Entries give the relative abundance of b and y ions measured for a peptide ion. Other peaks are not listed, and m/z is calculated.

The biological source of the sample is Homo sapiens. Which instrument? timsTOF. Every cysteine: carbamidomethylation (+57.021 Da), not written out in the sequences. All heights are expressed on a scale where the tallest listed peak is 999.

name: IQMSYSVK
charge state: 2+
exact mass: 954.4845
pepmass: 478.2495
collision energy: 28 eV
m/z  Abund  annotation
242.1499  137  b2
333.2133  388  y3
373.1904  150  b3
496.2766  371  y4
583.3086  155  y5
623.2858  282  b5
710.3178  345  b6
714.3491  999  y6
809.3862  236  b7
842.4077  434  y7

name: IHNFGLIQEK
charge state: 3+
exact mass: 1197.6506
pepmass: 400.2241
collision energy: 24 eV
m/z  Abund  annotation
259.1526  344  y4^2
276.1554  999  y2
365.1932  899  b3
404.2140  766  y3
517.2980  599  y4
569.2831  544  b5
630.3821  566  y5
682.3671  988  b6
795.4512  488  b7
1085.5739  877  y9

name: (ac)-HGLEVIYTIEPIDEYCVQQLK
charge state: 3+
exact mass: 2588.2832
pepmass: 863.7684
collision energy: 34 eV
m/z  Abund  annotation
260.1969  357  y2
388.2554  276  y3
469.7419  422  y7^2
516.3140  130  y4
534.7899  325  b9^2
599.3112  378  b10^2
615.3824  325  y5
647.8375  435  b11^2
691.3774  207  b6
696.8450  999  y11^2
761.3663  447  y12^2
775.4131  231  y6
938.4764  341  y7
955.4883  272  b8
1037.4955  130  b17^2
1067.5190  280  y8
1068.5724  162  b9
1101.5248  138  b18^2
1120.5614  357  y18^2
1165.5541  414  b19^2
1182.5459  341  y9
1197.6150  366  b10
1392.6827  162  y11
1407.7518  207  b12

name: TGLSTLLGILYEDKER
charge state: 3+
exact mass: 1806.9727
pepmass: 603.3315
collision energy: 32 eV
m/z  Abund  annotation
359.1925  268  b4
420.1983  255  y6^2
432.2565  251  y3
476.7404  387  y7^2
547.2834  404  y4
561.7931  519  y9^2
573.3243  234  b6
618.3351  442  y10^2
674.8772  710  y11^2
676.3260  944  y5
725.4010  578  y12^2
743.4298  157  b8
768.9171  417  y13^2
825.4590  400  y14^2
839.3893  999  y6
853.9698  710  y15^2
952.4734  714  y7
1065.5575  536  y8
1122.5790  625  y9
1235.6631  149  y10
1348.7471  196  y11

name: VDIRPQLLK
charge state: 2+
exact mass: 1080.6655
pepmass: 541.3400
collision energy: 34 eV
m/z  Abund  annotation
215.1026  126  b2
260.1969  71  y2
373.2809  97  y3
484.2878  223  b4
501.3395  68  y4
581.3406  32  b5
598.3923  210  y5
709.3992  999  b6
754.4934  261  y6
822.4832  904  b7
867.5775  134  y7
935.5673  375  b8
982.6044  216  y8

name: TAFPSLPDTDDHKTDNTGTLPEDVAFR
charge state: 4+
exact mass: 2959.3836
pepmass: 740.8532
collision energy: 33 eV
m/z  Abund  annotation
393.2245  465  y3
492.2929  743  y4
607.3198  256  y5
617.3293  279  b6
736.3624  273  y6
821.3732  633  b15^2
833.4152  999  y7
928.9185  296  b17^2
930.4567  889  b9
946.4993  511  y8
1007.9531  308  b19^2
1104.5684  447  y10
1172.5381  558  y21^2

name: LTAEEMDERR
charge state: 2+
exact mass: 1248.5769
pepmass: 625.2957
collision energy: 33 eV
m/z  Abund  annotation
286.1761  877  b3
331.2201  366  y2
415.2187  362  b4
460.2627  176  y3
575.2896  556  y4
675.3018  461  b6
706.3301  280  y5
790.3287  999  b7
835.3727  230  y6
964.4153  176  y7
1035.4524  520  y8
1075.4724  280  b9

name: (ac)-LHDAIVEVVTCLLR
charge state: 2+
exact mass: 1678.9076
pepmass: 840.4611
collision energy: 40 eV
m/z  Abund  annotation
293.1608  999  b2
401.2871  297  y3
408.1878  728  b3
479.2249  567  b4
561.3177  284  y4
592.3090  432  b5
662.3654  451  y5
691.3774  335  b6
761.4338  432  y6
820.4199  309  b7
860.5023  348  y7
919.4883  348  b8
989.5448  245  y8
1018.5568  155  b9
1088.6133  322  y9
1201.6973  361  y10
1272.7344  361  y11
1387.7614  361  y12